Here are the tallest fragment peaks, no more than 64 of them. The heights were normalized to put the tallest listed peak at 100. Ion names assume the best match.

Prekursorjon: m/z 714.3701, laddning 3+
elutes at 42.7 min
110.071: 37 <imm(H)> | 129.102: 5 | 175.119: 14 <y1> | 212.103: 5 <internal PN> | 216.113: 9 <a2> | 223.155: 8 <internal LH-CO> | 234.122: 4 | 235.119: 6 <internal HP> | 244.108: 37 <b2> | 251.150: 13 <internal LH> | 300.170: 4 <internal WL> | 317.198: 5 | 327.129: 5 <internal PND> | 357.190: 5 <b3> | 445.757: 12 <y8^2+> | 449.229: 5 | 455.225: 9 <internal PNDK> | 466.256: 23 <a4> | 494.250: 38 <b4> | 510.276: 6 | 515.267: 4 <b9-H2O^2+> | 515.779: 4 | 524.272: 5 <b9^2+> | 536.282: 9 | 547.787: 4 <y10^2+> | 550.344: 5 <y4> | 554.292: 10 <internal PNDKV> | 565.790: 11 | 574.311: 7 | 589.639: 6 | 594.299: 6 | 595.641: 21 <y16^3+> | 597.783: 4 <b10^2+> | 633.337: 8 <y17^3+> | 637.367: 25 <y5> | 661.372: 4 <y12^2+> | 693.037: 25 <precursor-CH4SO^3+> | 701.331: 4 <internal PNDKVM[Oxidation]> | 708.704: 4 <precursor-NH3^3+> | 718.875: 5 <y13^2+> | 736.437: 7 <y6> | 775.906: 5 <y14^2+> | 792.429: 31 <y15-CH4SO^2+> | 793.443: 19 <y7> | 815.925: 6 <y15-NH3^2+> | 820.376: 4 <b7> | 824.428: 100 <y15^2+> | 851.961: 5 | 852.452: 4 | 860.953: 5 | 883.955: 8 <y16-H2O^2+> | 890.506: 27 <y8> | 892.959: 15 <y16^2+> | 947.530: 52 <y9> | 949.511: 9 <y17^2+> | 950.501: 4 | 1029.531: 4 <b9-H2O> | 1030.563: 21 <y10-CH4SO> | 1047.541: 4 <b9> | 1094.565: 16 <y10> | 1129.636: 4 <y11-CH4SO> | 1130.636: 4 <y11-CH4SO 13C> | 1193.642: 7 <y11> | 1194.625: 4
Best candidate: GWLHPNDKVM[Oxidation]GPGVSYLVR
Confidence: 99%
Molecular formula: C97H149N27O26S
Theoretical neutral mass: 2140.0888 Da
Precursor mass error: -0.1 ppm
Matched intensity: 89%
Neutral mass: 2140.088 Da
Residues whose order the peaks leave open: G1-W2, Y16-V18

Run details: Species: Homo sapiens. The protease used was trypsin. The technique used to fragment the peptides was HCD.